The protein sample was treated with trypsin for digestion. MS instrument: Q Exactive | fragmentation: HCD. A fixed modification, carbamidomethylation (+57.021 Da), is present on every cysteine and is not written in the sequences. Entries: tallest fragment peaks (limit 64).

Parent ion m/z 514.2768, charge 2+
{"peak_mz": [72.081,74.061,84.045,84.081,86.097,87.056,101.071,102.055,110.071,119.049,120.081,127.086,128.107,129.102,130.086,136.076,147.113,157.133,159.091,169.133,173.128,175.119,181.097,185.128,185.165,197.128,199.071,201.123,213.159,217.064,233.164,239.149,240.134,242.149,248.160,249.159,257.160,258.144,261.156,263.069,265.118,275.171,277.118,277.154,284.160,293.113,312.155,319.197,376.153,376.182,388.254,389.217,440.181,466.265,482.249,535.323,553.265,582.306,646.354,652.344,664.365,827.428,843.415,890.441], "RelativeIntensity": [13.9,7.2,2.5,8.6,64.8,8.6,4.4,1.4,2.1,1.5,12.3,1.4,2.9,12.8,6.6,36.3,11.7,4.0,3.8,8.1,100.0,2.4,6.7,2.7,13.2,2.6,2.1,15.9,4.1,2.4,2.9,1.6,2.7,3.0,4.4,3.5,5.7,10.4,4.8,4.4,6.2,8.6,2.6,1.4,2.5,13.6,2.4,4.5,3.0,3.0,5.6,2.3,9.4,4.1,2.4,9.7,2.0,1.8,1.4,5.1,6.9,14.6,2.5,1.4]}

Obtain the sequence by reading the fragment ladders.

The precursor sits at m/z 514.2768 with charge 2+, so the neutral mass is 1026.539 Da.

Beginning at water plus a proton (19.018), read the y ions from the C-terminus:
y1 147.113: +128.095 = K
y2 275.171: +128.058 = Q
y3 388.254: +113.083 = L/I
y4 535.323: +147.069 = F
y5 664.365: +129.042 = E
y6 827.428: +163.063 = Y
Interval from the last y ion to the full peptide (MH+): 200.12 = a gap that fits L/I + S, or T + V (order open)

Sequence with mass gaps: [gap 200.12]YEFLQK. I and L are not distinguished.

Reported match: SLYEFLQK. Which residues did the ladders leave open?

SL accounts for the 200.12 gap (calc. 200.116).
Total: 1026.539 Da calculated, 1026.539 Da from the precursor.

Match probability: 99%
Matched peaks:
E-H2O immonium	84.045
K-NH3 immonium	84.081
L/I immonium	86.097
Q immonium	101.071
E immonium	102.055
F immonium	120.081
y1-H2O	129.102
y1-NH3	130.086
Y immonium	136.076
y1	147.113
a2	173.128
b2	201.123
internal LQ	242.149
internal LY-CO	249.159
y2-H2O	257.160
y2-NH3	258.144
internal YE-CO	265.118
y2	275.171
internal EF	277.118
internal LY	277.154
internal YE	293.113
y3	388.254
internal FLQ	389.217
internal YEF	440.181
y4	535.323
internal LYEF	553.265
y5-H2O	646.354
y5	664.365
y6	827.428